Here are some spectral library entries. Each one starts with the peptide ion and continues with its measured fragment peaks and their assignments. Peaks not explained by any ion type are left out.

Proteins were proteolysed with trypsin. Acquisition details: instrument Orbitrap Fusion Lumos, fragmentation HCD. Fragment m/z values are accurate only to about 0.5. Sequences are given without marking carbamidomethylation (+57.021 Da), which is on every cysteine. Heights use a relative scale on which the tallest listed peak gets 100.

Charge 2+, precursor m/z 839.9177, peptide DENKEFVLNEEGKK
217.14=14.44 [a2+]
245.10=21.43 [b2+]
275.24=8.14 [y2+]
332.29=23.28 [y3+]
359.18=11.96 [b3+]
443.28=7.06 [y4-H2O+]
461.35=22.42 [y4+]
470.21=12.98 [b4-NH3+]
487.39=15.54 [b4+]
590.39=16.45 [y5+]
598.32=22.59 [b5-H2O+]
616.35=39.56 [b5+]
617.34=11.49 [b5+ 13C]
661.09=24.83 [y11++]
704.46=39.90 [y6+]
705.46=9.75 [y6+ 13C]
718.13=35.37 [y12++]
763.35=19.87 [b6+]
764.42=9.04 [b6+ 13C]
782.66=19.72 [y13++]
817.52=68.68 [y7+]
818.54=20.10 [y7+ 13C]
830.86=11.35 [precursor-H2O++]
845.41=6.72 [b7-NH3+]
862.48=16.52 [b7+]
916.54=48.54 [y8+]
917.54=22.90 [y8+ 13C]
1063.65=100.00 [y9+]
1064.59=48.88 [y9+ 13C]
1174.68=14.78 [y10-H2O+]
1192.70=90.34 [y10+]
1193.65=52.69 [y10+ 13C]
1320.80=15.42 [y11+]
1321.80=9.48 [y11+ 13C]
Match probability: 0.99

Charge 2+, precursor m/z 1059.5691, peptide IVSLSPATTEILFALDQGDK
213.15=30.01 [b2+]
282.16=48.18 [b3-H2O+]
482.37=33.31 [b5-H2O+]
500.30=60.93 [b5+]
625.06=27.16 [y11++]
675.52=28.62 [y6+ or y12++]
725.88=27.55 [y13++]
746.42=63.11 [y7+]
810.14=49.13 [y15++]
893.56=56.83 [y8+]
1006.53=45.67 [y9+]
1007.52=36.68 [y9+ 13C]
1349.81=34.24 [y12+]
1450.75=29.55 [y13+]
1618.88=90.71 [y15+]
1619.81=100.00 [y15+ 13C]
1705.94=57.10 [y16+]
1706.90=35.59 [y16+ 13C]
Match probability: 0.99

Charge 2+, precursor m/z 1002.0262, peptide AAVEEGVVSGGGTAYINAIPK
242.18=17.24 [b3+]
244.20=67.33 [y2+]
357.33=13.84 [y3+]
371.27=17.36 [b4+]
410.28=11.21 [y4-H2O+]
428.32=21.14 [y4+]
500.28=11.11 [b5+]
529.33=11.02 [a6+]
539.35=20.21 [b6-H2O+]
542.41=24.33 [y5+]
557.34=56.01 [b6+]
558.34=14.09 [b6+ 13C]
628.38=28.81 [a7+]
638.43=13.12 [b7-H2O+ or y6-NH3+]
655.47=13.90 [y6+]
656.40=58.98 [b7+]
657.40=14.70 [b7+ 13C]
755.47=13.96 [b8+]
818.56=10.32 [y7+]
1047.62=10.14 [y10+]
1104.69=27.76 [y11+]
1105.70=13.35 [y11+ 13C]
1161.69=52.44 [y12+]
1162.71=22.14 [y12+ 13C]
1248.76=100.00 [y13+]
1249.76=57.18 [y13+ 13C]
1347.80=83.01 [y14+]
1446.85=10.21 [y15+]
1503.92=28.32 [y16+]
1504.89=17.49 [y16+ 13C]
1632.98=10.28 [y17+]
Match probability: 0.99

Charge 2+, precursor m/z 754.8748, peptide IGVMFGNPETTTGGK
171.23=14.90 [b2+]
243.27=4.10 [y3-H2O+]
261.30=9.85 [y3+]
270.31=38.23 [b3+]
362.33=14.03 [y4+]
373.32=6.55 [a4+]
395.72=3.62 [y8++]
401.32=4.89 [b4+]
463.35=16.06 [y5+]
464.33=5.10 [y5+ 13C]
520.43=4.18 [a5+]
564.45=22.51 [y6+]
565.42=7.39 [y6+ 13C]
693.45=5.56 [y7+]
702.45=4.20 [b7-NH3+]
772.48=7.12 [y8-H2O+]
790.51=100.00 [y8+]
791.44=42.90 [y8+ 13C]
887.54=3.83 [y9-NH3+]
904.54=17.50 [y9+]
905.54=9.17 [y9+ 13C]
943.53=3.65 [y10-H2O+]
944.51=3.66 [y10-NH3+]
961.58=71.97 [y10+]
962.51=40.09 [y10+ 13C]
1090.61=3.34 [y11-H2O+]
1091.58=3.52 [y11-NH3+]
1108.62=63.72 [y11+]
1109.56=42.55 [y11+ 13C]
1239.63=29.93 [y12+]
1240.60=22.60 [y12+ 13C]
1395.77=7.32 [y14+]
1396.70=5.68 [y14+ 13C]
Match probability: 0.99